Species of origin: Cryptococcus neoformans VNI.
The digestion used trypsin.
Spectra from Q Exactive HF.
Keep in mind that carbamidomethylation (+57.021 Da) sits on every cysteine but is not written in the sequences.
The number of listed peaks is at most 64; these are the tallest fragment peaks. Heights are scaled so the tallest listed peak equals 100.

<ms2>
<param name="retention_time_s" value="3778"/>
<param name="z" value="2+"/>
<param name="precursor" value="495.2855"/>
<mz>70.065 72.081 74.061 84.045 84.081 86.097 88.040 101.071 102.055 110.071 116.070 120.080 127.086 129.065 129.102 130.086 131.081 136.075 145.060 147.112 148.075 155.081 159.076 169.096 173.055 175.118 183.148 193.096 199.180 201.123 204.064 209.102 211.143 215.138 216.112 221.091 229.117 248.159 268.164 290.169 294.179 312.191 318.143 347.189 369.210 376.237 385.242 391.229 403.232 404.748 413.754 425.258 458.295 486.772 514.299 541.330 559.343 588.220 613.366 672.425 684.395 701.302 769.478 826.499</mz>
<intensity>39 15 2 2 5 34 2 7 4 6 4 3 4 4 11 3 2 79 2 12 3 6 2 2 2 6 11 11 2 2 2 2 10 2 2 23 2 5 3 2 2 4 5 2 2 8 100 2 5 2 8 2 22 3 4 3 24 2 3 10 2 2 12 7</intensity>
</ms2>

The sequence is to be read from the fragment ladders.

With a charge of 2+, the precursor at m/z 495.2855 amounts to 988.556 Da as a neutral molecule.

y ladder (C-terminus first), start = water + proton (19.018):
y1 147.112: +128.094 = K
y2 248.159: +101.047 = T
y4 458.295: +210.136 = a gap that may be L/I + P (this step gives no order)
y5 559.343: +101.048 = T
y6 672.425: +113.082 = L/I
y7 769.478: +97.053 = P
y8 826.499: +57.021 = G
Subtract the last y ion from the whole peptide (MH+): 163.06 = Y

b ions read from the N-terminal end; the starting point is a proton (1.007):
b2 221.091: +220.084 = a gap that may be G + Y (this step gives no order)
b3 318.143: +97.052 = P

That gives YGPLT[210.136]TK; these steps do not settle the rest. Mass does not tell L from I, so L stands for either.

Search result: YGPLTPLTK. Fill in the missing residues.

- PL: calculated 210.137, observed 210.136
The peptide's calculated mass is 988.559 Da.

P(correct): 0.99
Annotation: 147.11 y1, 248.16 y2, 458.30 y4, 559.34 y5, 672.43 y6, 769.48 y7, 385.24 y7²⁺, 826.50 y8, 413.75 y8²⁺, 221.09 b2, 318.14 b3, 129.10 y1-H2O, 130.09 y1-NH3, 541.33 y5-H2O, 376.24 y7-H2O²⁺, 404.75 y8-H2O²⁺, 193.10 a2, 486.77 precursor-NH3²⁺, 127.09 int(GP-CO), 155.08 int(GP), 183.15 int(PL-CO), 211.14 int(PL), 215.14 int(LT), 268.16 int(GPL), 294.18 int(PLT-H2O), 312.19 int(PLT), 369.21 int(GPLT), 70.07 immonium P, 74.06 immonium T, 84.08 immonium K-NH3, 86.10 immonium L/I, 136.08 immonium Y